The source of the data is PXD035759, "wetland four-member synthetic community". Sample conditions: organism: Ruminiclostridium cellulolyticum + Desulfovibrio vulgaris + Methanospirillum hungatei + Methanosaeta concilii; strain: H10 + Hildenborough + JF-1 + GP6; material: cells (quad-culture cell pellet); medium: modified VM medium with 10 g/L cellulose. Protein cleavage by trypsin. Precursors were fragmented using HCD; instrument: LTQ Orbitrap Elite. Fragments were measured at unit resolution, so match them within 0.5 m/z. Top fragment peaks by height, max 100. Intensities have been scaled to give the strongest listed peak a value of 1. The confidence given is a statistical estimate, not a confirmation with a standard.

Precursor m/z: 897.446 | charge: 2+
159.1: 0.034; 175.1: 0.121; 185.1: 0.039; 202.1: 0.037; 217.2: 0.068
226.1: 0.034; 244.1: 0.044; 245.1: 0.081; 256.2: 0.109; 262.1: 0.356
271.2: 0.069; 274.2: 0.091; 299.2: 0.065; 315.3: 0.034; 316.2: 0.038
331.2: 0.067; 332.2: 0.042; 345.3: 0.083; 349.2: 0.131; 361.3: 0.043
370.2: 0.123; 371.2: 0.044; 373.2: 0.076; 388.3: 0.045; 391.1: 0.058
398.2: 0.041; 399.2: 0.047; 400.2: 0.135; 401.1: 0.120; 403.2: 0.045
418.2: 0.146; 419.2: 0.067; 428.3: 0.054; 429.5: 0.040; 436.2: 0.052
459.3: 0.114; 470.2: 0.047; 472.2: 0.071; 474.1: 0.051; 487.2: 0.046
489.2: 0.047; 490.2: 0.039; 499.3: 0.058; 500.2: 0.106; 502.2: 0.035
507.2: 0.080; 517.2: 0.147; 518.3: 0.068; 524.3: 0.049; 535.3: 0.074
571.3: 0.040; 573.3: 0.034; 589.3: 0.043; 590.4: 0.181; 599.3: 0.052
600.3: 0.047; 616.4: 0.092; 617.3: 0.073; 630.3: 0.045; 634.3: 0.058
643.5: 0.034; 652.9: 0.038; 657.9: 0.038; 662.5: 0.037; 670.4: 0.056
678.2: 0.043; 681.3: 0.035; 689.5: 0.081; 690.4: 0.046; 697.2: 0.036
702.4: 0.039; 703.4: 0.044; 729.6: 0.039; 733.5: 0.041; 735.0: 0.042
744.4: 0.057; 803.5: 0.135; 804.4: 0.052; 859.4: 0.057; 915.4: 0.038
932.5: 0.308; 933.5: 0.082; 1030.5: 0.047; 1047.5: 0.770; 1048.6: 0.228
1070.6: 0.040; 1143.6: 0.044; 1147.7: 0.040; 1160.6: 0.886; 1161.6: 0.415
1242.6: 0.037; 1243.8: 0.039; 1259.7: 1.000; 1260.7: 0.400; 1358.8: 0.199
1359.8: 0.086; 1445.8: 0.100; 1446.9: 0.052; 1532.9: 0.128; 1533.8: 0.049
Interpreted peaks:
175.1,y1
244.1,b2-H2O
245.1,b2-NH3
256.2,y2-H2O
262.1,b2
274.2,y2
331.2,b3-H2O
345.3,y3
349.2,b3
418.2,b4-H2O
436.2,b4
459.3,y4
507.2,a5
517.2,b5-H2O
524.3,y9++
535.3,b5
573.3,y5-NH3
590.4,y5
616.4,b6-H2O
634.3,b6
689.5,y6
690.4,y6 isotope
729.6,b7-H2O
803.5,y7
804.4,y7 isotope
915.4,y8-NH3
932.5,y8
933.5,y8 isotope
1030.5,y9-NH3
1047.5,y9
1048.6,y9 isotope
1143.6,y10-NH3
1160.6,y10
1161.6,y10 isotope
1242.6,y11-NH3
1259.7,y11
1260.7,y11 isotope
1358.8,y12
1359.8,y12 isotope
1445.8,y13
1446.9,y13 isotope
1532.9,y14
1533.8,y14 isotope
ID: FNSSVVIDENVMNAVR
How sure: 99%
Next best: n/a
Modifications: none
Backbone bonds with an ion: 14 of 15
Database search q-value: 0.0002
Source protein: Acetate kinase (ackA, B8I447)
Organism: Ruminiclostridium cellulolyticum
Observed mass: 1792.877 Da
Order not shown by the fragments: F1-N2